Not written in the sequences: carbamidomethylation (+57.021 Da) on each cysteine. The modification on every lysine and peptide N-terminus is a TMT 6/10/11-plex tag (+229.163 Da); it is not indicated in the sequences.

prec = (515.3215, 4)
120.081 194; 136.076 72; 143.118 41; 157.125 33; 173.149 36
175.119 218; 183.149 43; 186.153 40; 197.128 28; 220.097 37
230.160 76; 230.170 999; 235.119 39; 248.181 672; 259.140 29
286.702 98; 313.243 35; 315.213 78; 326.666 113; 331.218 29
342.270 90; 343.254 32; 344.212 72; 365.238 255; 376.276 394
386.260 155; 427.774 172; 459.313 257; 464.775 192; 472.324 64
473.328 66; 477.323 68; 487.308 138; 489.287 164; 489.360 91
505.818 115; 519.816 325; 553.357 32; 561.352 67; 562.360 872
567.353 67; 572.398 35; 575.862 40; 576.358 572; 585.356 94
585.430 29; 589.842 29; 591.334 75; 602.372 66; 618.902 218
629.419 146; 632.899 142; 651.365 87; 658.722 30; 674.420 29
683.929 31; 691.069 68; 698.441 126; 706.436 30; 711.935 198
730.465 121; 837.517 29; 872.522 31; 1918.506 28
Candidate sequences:
#1 NLQLRPSLITGIM(+15.99)K: good, 90%
Mods: oxidation on M13 | Mass error: +6.4 ppm | Backbone bonds with an ion: 9 of 13 | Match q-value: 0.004 | Source protein: Glutathione S-transferase kappa 1 (GSTK1, Q9Y2Q3) | Residues: 36-49 | Taxon: Homo sapiens | Neutral mass: 2057.257 Da | Peptide ends: one end was not made by the enzyme | Residues the ladder does not order: L2-Q3, P6-S7, T10-G11, I12-M13
Interpreted peaks:
cleaved tag: 230.170
b1: 344.212
y1: 376.276
b5(2+): 427.774
y2-CH4SO: 459.313
b7(2+): 519.816
y3-CH4SO: 572.398
b8(2+): 576.358
b3: 585.356
y4-CH4SO: 629.419
b9(2+): 632.899
b10-H2O(2+): 674.420
b4: 698.441
b11(2+): 711.935
y5-CH4SO: 730.465
b5-NH3: 837.517

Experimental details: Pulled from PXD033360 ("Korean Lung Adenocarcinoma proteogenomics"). Organism: Homo sapiens. Sample conditions: material: lung tissue; clinical group: never-smoker lung adenocarcinoma without EGFR or ALK alteration; extract: tryptic peptides, high-pH reversed-phase fraction, global proteome; fraction: 3. The proteins underwent trypsin digestion. MS instrument: Q Exactive | fragmentation: HCD.